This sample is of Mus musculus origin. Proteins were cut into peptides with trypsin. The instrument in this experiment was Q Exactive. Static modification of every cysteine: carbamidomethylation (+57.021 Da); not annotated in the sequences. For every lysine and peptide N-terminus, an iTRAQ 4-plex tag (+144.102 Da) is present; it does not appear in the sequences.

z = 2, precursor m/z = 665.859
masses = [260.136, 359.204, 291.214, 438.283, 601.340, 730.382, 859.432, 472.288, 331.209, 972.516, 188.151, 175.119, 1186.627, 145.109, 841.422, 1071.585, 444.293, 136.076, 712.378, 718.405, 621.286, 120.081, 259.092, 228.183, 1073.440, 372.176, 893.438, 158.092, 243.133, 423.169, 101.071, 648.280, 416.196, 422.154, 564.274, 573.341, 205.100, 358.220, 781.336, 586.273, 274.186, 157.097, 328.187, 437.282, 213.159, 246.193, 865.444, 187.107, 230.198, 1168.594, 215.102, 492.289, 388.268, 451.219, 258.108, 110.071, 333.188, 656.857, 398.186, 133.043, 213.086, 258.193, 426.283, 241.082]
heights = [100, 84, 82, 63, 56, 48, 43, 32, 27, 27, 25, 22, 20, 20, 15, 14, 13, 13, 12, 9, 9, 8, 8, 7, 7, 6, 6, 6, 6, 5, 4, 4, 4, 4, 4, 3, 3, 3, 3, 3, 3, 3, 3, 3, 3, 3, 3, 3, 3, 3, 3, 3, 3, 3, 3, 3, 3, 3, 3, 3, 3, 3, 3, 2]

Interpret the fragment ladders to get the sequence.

Converting the precursor at m/z 665.859 (2+) to neutral mass gives 1329.703 Da.

For the y series, read from the C-terminus and start from water plus a proton (19.018):
y1 291.214: +272.196 = K(+144.10)
y2 438.283: +147.069 = F
y ion 859.432: +421.149 = a stretch that the mass alone does not identify
y ion 972.516: +113.084 = L/I
y ion 1071.585: +99.069 = V
From the last y ion to the whole peptide (MH+): 259.13 = D with the terminal +144.10

b series, read from the N-terminus, starting from a proton (1.007):
b1 260.136: +259.129 = D with the terminal +144.10
b2 359.204: +99.068 = V
b3 472.288: +113.084 = L/I
b ion 893.438: +421.150 = a stretch that the mass alone does not identify
Spacing between the final b ion and MH+ minus water: 419.26 = a gap, perhaps F + K(+144.10)

From these steps alone: DVL[421.150]FK. L is written for L/I.

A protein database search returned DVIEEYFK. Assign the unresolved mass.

EEY accounts for the 421.150 gap (calc. 421.149).
Total: 1329.706 Da calculated, 1329.703 Da from the precursor.

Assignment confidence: 99%
Peaks accounted for: 120.08 -> imm. F | 136.08 -> imm. Y | 145.11 -> tag ion | 213.16 -> internal-VI | 241.08 -> internal-EE-H2O | 243.13 -> internal-IE | 259.09 -> internal-EE | 260.14 -> b1 | 274.19 -> y1-NH3 | 291.21 -> y1 | 331.21 -> a2 | 359.20 -> b2 | 372.18 -> internal-IEE | 422.15 -> internal-EEY | 438.28 -> y2 | 444.29 -> a3 | 472.29 -> b3 | 656.86 -> p-H2O^2+ | 712.38 -> y4-H2O | 841.42 -> y5-H2O | 859.43 -> y5 | 865.44 -> a6 | 893.44 -> b6 | 972.52 -> y6 | 1071.59 -> y7